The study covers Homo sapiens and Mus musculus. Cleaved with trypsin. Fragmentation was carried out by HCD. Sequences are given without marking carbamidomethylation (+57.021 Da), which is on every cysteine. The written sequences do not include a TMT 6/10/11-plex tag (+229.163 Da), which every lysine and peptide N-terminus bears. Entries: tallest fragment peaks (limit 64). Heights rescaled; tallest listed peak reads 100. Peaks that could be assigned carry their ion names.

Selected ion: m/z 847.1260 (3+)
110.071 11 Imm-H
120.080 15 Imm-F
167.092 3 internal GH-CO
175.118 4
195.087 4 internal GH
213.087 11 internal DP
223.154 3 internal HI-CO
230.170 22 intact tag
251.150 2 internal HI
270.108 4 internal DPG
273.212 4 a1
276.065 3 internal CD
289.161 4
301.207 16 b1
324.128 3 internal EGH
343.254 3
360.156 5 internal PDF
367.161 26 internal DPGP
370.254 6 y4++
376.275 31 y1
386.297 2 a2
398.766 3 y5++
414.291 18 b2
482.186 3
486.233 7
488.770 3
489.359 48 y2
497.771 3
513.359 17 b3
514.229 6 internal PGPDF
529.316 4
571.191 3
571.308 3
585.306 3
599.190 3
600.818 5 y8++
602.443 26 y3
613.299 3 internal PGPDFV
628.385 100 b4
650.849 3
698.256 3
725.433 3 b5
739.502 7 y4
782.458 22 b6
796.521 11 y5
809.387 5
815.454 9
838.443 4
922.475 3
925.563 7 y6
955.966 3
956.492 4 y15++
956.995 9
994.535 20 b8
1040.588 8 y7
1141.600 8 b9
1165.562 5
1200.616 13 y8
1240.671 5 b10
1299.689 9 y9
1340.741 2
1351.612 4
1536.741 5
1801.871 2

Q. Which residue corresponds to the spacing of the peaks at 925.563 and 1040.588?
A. A gap of 115.025 fits aspartate (D), residue mass 115.027.

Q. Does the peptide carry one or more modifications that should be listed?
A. No, none to report.

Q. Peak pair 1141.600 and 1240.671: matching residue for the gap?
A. The residue matching the gap of 99.071 is valine (V), residue mass 99.068.

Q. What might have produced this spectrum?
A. ALVDPGPDFVVCDEGHILK (prob. 99%)

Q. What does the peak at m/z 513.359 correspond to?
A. What appears at m/z 513.359 is b3, namely the first 3 residues (ALV), charge 1+.

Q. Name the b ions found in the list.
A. b1, b2, b3, b4, b5, b6, b8, b9 and b10.

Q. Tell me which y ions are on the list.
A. y1, y2, y3, y4, y5, y6, y7, y8, y9 and y15.

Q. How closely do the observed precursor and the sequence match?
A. Taking 847.1259 as the calculated m/z, the error equals +0.1 ppm.